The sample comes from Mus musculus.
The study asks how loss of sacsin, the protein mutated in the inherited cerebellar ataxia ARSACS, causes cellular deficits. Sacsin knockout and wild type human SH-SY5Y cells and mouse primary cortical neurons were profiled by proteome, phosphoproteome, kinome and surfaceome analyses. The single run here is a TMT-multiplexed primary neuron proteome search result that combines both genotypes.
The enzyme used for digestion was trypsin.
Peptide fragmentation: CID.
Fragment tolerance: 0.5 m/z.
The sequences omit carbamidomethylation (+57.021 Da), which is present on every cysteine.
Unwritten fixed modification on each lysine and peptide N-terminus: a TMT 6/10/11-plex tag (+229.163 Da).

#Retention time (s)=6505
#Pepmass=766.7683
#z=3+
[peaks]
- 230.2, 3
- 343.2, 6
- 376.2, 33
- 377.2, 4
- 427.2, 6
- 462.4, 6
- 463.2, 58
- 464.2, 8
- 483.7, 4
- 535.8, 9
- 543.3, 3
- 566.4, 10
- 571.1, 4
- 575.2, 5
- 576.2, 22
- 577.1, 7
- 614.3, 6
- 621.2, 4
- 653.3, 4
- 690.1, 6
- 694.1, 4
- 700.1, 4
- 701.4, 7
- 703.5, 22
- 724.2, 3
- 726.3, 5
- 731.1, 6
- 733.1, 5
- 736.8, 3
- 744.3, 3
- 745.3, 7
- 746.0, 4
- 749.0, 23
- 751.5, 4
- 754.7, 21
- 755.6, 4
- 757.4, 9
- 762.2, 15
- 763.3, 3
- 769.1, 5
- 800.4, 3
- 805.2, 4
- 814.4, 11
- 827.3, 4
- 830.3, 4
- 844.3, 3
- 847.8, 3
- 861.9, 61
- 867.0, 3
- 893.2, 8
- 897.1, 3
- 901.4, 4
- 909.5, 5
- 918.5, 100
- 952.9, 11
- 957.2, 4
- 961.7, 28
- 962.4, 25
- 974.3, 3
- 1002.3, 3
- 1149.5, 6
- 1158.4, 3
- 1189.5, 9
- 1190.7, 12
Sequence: SILASLSTFQQMWISK 99%
Mods: only the fixed ones; Elemental formula: C100[13C]8H174N22[15N]2O28S; Explained intensity: 63%; Cleavages seen: 10 of 15; Peptide ends: one end was not made by the enzyme; Stretches of unproven order: S1-L3, T8-Q11
Labelled peaks: 376.2 -> y1, 463.2 -> y2, 576.2 -> y3, 762.2 -> y4, 893.2 -> y5, 543.3 -> b3, 614.3 -> b4, 701.4 -> b5, 814.4 -> b6, 901.4 -> b7, 703.5 -> b11 2+, 861.9 -> b13 2+, 918.5 -> b14 2+, 961.7 -> b15 2+, 744.3 -> y4-H2O, 745.3 -> y4-NH3, 566.4 -> b9-H2O 2+, 952.9 -> b15-H2O 2+, 377.2 -> y1 iso1, 464.2 -> y2 iso1, 577.1 -> y3 iso1, 763.3 -> y4 iso1